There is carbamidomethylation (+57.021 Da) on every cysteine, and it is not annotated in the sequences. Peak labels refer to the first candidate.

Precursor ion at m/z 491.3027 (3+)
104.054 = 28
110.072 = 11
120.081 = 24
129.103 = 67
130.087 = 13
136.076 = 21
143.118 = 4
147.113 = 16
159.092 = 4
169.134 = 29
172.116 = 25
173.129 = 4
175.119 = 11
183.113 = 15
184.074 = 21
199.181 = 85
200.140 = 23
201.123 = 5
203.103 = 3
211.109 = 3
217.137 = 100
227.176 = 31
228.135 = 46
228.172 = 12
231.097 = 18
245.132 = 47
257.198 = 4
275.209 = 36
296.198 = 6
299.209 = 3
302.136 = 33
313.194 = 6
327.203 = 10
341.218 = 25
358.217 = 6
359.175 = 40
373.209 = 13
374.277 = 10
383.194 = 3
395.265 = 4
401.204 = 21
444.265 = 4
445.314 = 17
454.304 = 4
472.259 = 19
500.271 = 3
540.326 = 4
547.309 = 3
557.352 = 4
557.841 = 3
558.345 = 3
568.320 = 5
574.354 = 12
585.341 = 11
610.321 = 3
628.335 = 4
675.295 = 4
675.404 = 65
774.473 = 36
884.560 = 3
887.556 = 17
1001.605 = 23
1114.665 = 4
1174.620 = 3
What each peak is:
147.113,y1 +K
275.209,y2 +K
374.277,y3 +V
445.314,y4 +A
574.354,y5 +E
675.404,y6 +T
774.473,y7 +V
887.556,y8 +L
1001.605,y9 +N
557.841,y10^2 +L
227.176,b2 +IL
358.217,b3 +M
585.341,b5 +LN
129.103,y1-H2O
130.087,y1-NH3
257.198,y2-H2O
568.320,b5-NH3
199.181,a2
557.352,a5
299.209,int AVK
302.136,int TEA
327.203,int NLV
341.218,int LNL
359.175,int MLN
401.204,int VTEA
472.259,int LMLN
104.054,immonium M
558.345,y10^2+i
Assignment: ILMLNLVTEAVKK
Est. probability: 99%
Elemental formula: C67H122N16O18S | Theoretical neutral mass: 1470.8844 Da | Precursor error: +1.3 ppm | Matched intensity: 56% | Bond coverage: 11 of 12 | Residues whose order the peaks leave open: none

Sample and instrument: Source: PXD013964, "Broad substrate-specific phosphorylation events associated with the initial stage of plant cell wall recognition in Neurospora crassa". Organism: Neurospora crassa. Recorded for this sample: strain: FGSC 2489; genotype: wild type; medium: Vogel's salts, pre-grown on 2% sucrose; treatment: D-galacturonic acid + L-rhamnose; dose: 1 mM each; time: 2 minute. For digestion, trypsin was used. Mass spectrometer: Q Exactive.